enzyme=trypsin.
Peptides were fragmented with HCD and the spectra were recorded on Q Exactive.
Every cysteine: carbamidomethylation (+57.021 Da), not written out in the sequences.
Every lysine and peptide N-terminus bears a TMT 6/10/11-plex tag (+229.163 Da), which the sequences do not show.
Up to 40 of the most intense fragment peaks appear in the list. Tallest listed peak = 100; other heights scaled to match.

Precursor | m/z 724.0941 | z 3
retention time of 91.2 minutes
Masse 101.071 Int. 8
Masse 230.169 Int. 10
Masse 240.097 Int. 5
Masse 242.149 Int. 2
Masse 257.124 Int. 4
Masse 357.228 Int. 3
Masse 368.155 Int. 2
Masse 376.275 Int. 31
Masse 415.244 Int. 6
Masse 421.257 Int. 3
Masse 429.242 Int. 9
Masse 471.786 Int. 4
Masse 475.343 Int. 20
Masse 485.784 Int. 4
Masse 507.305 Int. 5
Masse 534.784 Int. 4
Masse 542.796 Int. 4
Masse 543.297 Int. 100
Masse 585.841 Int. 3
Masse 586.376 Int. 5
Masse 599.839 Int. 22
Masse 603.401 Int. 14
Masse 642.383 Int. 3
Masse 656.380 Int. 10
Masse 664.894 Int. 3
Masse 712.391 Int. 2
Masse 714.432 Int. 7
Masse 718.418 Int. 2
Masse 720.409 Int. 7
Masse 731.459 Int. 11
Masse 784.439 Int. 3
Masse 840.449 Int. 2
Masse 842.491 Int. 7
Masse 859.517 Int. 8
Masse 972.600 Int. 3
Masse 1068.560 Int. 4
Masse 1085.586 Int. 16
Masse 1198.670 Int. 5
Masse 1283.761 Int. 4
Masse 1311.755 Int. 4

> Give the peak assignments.
376.275 -> y1 +K; 475.343 -> y2 +V; 603.401 -> y3 +Q; 731.459 -> y4 +Q; 859.517 -> y5 +Q; 972.600 -> y6 +L; 429.242 -> b5^2; 485.784 -> b6^2 +L; 1085.586 -> b7 +D; 543.297 -> b7^2; 1198.670 -> b8 +L; 599.839 -> b8^2; 1311.755 -> b9 +L; 656.380 -> b9^2; 720.409 -> b10^2 +Q; 784.439 -> b11^2 +Q; 586.376 -> y3-17; 714.432 -> y4-17; 842.491 -> y5-17; 712.391 -> b4-17; 840.449 -> b5-17; 1068.560 -> b7-17; 534.784 -> b7-17^2; 1283.761 -> a9; 718.418 -> precursor-17^3; 242.149 -> internal QL; 257.124 -> internal QQ; 101.071 -> imm(Q); 230.169 -> whole tag

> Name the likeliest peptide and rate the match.
RQSQQLDLLQQQVK
Confidence: confident